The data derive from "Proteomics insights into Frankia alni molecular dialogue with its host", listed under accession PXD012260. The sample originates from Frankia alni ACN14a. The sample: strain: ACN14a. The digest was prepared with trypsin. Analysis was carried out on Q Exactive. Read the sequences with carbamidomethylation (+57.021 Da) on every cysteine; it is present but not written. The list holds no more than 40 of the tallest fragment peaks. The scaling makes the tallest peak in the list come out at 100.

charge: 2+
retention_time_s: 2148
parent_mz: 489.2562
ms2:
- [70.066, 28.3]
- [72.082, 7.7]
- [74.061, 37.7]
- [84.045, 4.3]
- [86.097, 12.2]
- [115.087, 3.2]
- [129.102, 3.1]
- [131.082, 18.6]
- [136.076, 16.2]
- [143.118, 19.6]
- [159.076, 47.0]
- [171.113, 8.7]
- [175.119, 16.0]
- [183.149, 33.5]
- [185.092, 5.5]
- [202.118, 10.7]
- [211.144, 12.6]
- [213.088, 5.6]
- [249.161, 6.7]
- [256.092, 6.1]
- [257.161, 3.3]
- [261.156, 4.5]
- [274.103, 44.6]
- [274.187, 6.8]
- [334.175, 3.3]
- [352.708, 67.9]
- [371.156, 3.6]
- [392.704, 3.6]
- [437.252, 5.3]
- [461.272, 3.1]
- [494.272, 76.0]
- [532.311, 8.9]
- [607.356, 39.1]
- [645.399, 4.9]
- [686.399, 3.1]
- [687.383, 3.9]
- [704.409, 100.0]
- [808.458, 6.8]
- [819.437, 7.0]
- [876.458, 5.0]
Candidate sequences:
#1 TGDPLGYVR | confident
Modified residues: none; Molecular formula: C43H68N12O14; Mass error: +0.1 ppm; Explained intensity: 91%; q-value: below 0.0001; Residues whose order the peaks leave open: none
Assignments: 704.409 y6, 494.272 y4, 352.708 y6^2, 159.076 b2, 274.103 b3, 607.356 y5, 74.061 a1, 183.149 int PL-CO, 70.066 imm(P), 143.118 int LG-CO, 131.082 a2, 136.076 imm(Y), 175.119 y1, 211.144 int PL, 86.097 imm(L/I), 171.113 int LG, 72.082 imm(V), 819.437 y7, 274.187 y2, 256.092 b3-H2O, 213.088 int DP, 185.092 int DP-CO, 437.252 y3, 876.458 y8, 687.383 y6-NH3, 371.156 b4, 257.161 y2-NH3, 334.175 int LGY